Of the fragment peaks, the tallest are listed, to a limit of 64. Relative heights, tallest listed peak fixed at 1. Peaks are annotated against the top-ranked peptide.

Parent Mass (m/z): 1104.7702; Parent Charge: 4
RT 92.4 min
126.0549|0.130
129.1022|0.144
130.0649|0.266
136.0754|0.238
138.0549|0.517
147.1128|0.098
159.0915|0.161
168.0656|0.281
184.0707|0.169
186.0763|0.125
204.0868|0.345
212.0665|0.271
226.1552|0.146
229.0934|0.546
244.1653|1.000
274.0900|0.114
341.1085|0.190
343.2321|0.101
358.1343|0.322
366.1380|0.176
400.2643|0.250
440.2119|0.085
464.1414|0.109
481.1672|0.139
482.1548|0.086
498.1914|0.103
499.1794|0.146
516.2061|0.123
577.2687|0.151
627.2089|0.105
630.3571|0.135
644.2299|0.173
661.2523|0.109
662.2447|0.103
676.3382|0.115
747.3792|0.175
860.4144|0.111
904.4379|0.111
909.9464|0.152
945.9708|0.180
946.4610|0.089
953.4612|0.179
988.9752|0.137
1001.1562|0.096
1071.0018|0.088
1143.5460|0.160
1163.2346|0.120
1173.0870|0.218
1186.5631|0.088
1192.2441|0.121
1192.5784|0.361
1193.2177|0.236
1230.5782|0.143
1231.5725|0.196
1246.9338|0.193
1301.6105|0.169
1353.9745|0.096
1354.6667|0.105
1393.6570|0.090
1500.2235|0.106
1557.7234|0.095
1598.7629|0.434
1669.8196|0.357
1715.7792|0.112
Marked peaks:
y1 +K: 147.1128
y2 +P: 244.1653
y3 +V: 343.2321
y5 +WT: 630.3571
y13: 1598.7629
y14 +A: 1669.8196
y16^2+ +HV: 953.4612
y21^2+: 1173.0870
y27^2+: 1500.2235
y31^3+: 1163.2346
y32^3+ +S: 1192.2441
b2 +NN: 229.0934
b3 +E: 358.1343
b5 +GT: 516.2061
y1-H2O: 129.1022
y2-H2O: 226.1552
b2-NH3: 212.0665
b3-NH3: 341.1085
b5-H2O: 498.1914
b5-NH3: 499.1794
b6-H2O: 661.2523
b6-NH3: 662.2447
internal-PPSAS: 440.2119
internal-PPSASH: 577.2687
imm. Y: 136.0754
imm. W: 159.0915
y32^3+ M+1: 1192.5784
ID: NNEGTYYSPNYNPQSRSVPPSASHVAPTETFTYEWTVPK
Estimated confidence: probable
Mods: none
Molecular formula: C198H283N51O65
Source protein: Ceruloplasmin (CP, P00450)
Species: Homo sapiens
Neutral mass: 4415.052 Da

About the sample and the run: Species of origin: Homo sapiens. The study compares the secreted proteome of human bone marrow mesenchymal stromal cells with that of leukocyte- and platelet-rich fibrin, an established growth-factor therapy, in the context of wound healing and regeneration. Conditioned media from three donors per group were analysed by label-free quantitative proteomics, with an additional pooled sample per group. Conditions of this sample: material: L-PRF conditioned medium; extract: conditioned medium, 3 kDa ultrafiltration. Digestion was done with trypsin. MS/MS on LTQ Orbitrap Elite, fragmentation by HCD.